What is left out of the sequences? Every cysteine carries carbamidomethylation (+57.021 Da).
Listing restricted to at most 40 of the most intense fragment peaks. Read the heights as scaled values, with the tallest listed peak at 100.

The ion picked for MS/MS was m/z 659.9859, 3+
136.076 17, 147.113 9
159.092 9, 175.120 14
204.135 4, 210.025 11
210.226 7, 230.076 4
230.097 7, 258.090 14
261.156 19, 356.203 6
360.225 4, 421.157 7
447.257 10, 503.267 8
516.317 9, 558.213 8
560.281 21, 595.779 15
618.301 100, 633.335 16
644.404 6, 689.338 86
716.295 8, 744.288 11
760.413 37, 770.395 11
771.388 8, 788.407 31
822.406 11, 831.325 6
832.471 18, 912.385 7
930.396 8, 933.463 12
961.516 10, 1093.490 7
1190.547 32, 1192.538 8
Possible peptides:
#1 RAGAFDAVPCYHWSVGGK [99%]
Precursor error: +2.2 ppm
Intensity explained: 75%
Bonds covered: 13 of 17
Observed mass: 1976.936 Da
Matched peaks: imm Y (136.076), y1 (147.113), imm W (159.092), y2 (204.135), internal PC-CO (230.097), internal PC (258.090), y3 (261.156), b4 (356.203), y4 (360.225), internal PCY (421.157), y5 (447.257), internal PCYH (558.213), y10++ (595.779), b6 (618.301), y6 (633.335), b7 (689.338), a8 (760.413), y7 (770.395), b8-NH3 (771.388), b8 (788.407), internal PCYHWS (831.325), y8 (933.463), y9 (1093.490), y10 (1190.547)

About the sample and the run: Protease for the digest: trypsin. Instrument used: Q Exactive.